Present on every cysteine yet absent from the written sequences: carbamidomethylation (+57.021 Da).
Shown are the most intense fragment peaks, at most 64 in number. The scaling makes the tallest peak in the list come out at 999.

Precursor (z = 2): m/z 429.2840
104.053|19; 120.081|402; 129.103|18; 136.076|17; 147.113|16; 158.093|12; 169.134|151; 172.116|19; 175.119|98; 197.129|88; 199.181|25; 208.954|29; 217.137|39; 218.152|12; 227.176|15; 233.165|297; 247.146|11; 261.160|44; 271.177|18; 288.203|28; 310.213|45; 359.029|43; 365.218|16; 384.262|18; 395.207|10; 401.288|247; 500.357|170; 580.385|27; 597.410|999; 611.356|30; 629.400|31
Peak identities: 175.119 (y1), 288.203 (y2), 401.288 (y3), 500.357 (y4), 597.410 (y5), 261.160 (b2), 158.093 (y1-NH3), 271.177 (y2-NH3), 384.262 (y3-NH3), 580.385 (y5-NH3), 233.165 (a2), 169.134 (PV-CO internal), 197.129 (PV internal), 199.181 (LL-CO internal), 227.176 (LL internal), 310.213 (LPV internal), 120.081 (imm(F))
Likeliest peptide: FLPVLLR [99%]
Modifications: none
Elemental formula: C43H72N10O8
Monoisotopic mass: 856.5535 Da
Share of listed intensity explained: 90%
Bond coverage: 5 of 6
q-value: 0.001
Source protein: Serine/threonine-protein phosphatase 4 regulatory subunit 4 (Tb11.02.2560, Q385S3)
Position in protein: 534-540
Stretches of unproven order: F1-L2

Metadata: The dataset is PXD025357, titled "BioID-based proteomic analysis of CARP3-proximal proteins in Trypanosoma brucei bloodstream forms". This sample is of Trypanosoma brucei origin. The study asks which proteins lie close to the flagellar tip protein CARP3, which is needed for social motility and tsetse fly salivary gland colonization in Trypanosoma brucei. Sample details: material: cells; time: bloodstream form. Proteins were proteolysed with trypsin. Instrument = Q Exactive. Multiply charged fragments may be listed at their singly charged m/z, since the data were charge-deconvoluted.